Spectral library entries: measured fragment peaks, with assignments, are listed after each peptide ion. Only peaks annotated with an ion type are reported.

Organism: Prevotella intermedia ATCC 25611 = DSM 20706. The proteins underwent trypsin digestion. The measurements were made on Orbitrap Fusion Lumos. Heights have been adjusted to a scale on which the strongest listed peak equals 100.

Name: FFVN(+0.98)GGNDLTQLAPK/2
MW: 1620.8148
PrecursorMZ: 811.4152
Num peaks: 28
120.081 57 immonium F
129.102 3 y1-H2O
147.113 5 y1
219.149 9 int. FV-CO
226.155 5 y2-H2O
244.166 40 y2
247.144 4 int. FV
267.149 100 a2
295.144 73 b2
315.203 21 y3
343.198 4 int. LTQ
362.171 4 int. FVN(+0.98)
394.213 4 b3
414.234 3 int. TQLA
428.287 10 y4
509.239 4 b4
556.346 8 y5
657.394 16 y6
770.477 10 y7
885.504 8 y8
999.547 7 y9
1056.567 9 y10
1113.589 30 y11
1210.608 3 y12-H2O
1211.594 4 y12-NH3
1228.616 50 y12
1310.663 3 y13-NH3
1327.684 26 y13
Reliability: firm